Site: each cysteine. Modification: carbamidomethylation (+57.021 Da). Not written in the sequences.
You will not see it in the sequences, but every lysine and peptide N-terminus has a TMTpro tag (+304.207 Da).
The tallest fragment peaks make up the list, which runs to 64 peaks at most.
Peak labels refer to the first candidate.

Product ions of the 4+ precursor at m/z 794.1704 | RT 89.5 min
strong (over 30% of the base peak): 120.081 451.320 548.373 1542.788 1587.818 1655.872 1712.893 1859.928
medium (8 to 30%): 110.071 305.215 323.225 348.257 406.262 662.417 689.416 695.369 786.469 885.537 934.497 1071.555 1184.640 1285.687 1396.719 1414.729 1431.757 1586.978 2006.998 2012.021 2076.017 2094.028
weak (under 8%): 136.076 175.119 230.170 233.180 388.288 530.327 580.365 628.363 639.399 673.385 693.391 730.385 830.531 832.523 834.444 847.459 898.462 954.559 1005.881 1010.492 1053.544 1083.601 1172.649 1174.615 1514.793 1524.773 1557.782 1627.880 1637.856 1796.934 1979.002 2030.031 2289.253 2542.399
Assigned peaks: 451.320 y1 +K; 548.373 y2 +P; 662.417 y3 +N; 832.523 y5 +GL; 406.262 b1 +T; 847.459 b5; 934.497 b6 +S; 1071.555 b7 +H; 1184.640 b8 +I; 1285.687 b9 +T; 1414.729 b10 +E; 1542.788 b11 +Q; 1655.872 b12 +I; 1712.893 b13 +G; 1859.928 b14 +M[+15.9949]; 2006.998 b15 +F; 2094.028 b16 +S; 1053.544 b7-H2O; 1396.719 b10-H2O; 1524.773 b11-H2O; 1637.856 b12-H2O; 2030.031 b16-CH4SO; 2076.017 b16-H2O; 1514.793 a11; 1627.880 a12; 1979.002 a15; 110.071 H immonium; 120.081 F immonium; 305.215 tag ion
Rank 1: TPGTWSHITEQIGM[+15.9949]FSFTGLNPK (very high, 99%)
Formula: C132[13C]14H223N31[15N]4O41S | Monoisotopic mass: 3172.6513 Da | Precursor mass error: +0.4 ppm | Explained intensity: 67% | Taxon: Rattus norvegicus | Observed mass: 3172.652 Da

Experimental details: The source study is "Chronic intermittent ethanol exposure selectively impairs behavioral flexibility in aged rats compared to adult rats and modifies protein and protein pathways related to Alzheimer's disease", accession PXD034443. The biological source of the sample is Rattus norvegicus. The sample: material: hippocampus; time: aged (70 weeks old at start); tmt mix: ethanol gavage and water gavage rats; fraction: 18. Cleavage enzyme: trypsin. MS/MS acquired on Q Exactive HF.